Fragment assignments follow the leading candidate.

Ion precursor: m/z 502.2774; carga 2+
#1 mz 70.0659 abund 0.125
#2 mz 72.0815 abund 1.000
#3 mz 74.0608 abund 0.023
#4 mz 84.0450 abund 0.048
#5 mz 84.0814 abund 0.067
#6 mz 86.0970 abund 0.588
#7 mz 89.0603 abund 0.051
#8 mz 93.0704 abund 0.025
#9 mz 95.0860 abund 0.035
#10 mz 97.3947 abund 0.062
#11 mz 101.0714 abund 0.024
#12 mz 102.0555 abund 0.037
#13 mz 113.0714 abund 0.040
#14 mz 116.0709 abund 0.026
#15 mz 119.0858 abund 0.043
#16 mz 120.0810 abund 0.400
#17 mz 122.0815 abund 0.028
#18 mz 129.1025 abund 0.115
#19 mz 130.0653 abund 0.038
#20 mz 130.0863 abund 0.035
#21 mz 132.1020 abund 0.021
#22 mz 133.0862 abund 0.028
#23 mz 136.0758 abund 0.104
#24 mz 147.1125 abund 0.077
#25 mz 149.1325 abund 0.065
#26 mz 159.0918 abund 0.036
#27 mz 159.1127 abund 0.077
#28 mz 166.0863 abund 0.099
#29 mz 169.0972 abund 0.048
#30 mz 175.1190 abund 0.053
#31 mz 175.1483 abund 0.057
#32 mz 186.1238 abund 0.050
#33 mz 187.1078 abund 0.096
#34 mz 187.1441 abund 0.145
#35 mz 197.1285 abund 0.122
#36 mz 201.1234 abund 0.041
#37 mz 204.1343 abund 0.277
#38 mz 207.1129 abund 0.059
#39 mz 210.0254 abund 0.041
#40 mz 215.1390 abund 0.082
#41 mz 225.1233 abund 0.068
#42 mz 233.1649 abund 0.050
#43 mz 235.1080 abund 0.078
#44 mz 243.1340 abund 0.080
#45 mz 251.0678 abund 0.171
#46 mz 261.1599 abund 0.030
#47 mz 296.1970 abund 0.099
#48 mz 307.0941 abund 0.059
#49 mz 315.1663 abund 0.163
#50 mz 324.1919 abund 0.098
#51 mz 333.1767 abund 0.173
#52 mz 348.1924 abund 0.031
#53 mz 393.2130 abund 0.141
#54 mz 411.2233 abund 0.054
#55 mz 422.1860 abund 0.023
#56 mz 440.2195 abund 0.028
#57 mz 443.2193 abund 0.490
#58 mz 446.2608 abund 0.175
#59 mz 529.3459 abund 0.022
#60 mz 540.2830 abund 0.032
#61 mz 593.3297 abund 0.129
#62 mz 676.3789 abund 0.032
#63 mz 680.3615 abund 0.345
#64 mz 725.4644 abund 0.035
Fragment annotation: 72.0815 (Imm-V), 86.0970 (Imm-L/I), 120.0810 (Imm-F), 680.3615 (y6), 204.1343 (y2), 446.2608 (y4), 333.1767 (y3), 315.1663 (y3-H2O), 393.2130 (b4-H2O), 593.3297 (y5), 197.1285 (a2), 129.1025 (y1-H2O), 296.1970 (a3), 324.1919 (b3), 187.1078 (y2-NH3), 215.1390 (IE-CO internal), 243.1340 (IE internal), 235.1080 (SF internal), 147.1125 (y1), 225.1233 (b2), 84.0814 (Imm-K-NH3), 207.1129 (b2-H2O), 411.2233 (b4), 186.1238 (y2-H2O), 233.1649 (FI-CO internal), 84.0450 (a1), 102.0555 (Imm-E), 130.0863 (y1-NH3), 540.2830 (b5-H2O), 348.1924 (SFI internal), 261.1599 (FI internal), 101.0714 (Imm-Q)
Putative peptide: [Gln->pyro-Glu]-QLVSFIEGK 99%
Calculated mass: 1002.5386 Da; Cleavages seen: 7 of 8; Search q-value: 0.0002; Protein: protein disulfide-isomerase (PLOB_00040313, A0ABN8PCJ7); Protein's organism: Porites lobata; Residues whose order the peaks leave open: Q1-L2

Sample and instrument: Sample species: Porites lobata. Reciprocal transplant experiment with lobe coral colonies from a polluted nearshore site and a less polluted offshore site, testing whether the populations are locally adapted. Fragments of three colonies per population were back- or cross-transplanted for 30 days (4 origin-by-site treatments) and the coral host proteome was compared. Recorded for this sample: material: coral fragment; extract: host S9 post-mitochondrial protein fraction, tryptic digest. The peptides result from digestion with trypsin. The mass spectrometer used was Q Exactive, with HCD as the fragmentation method.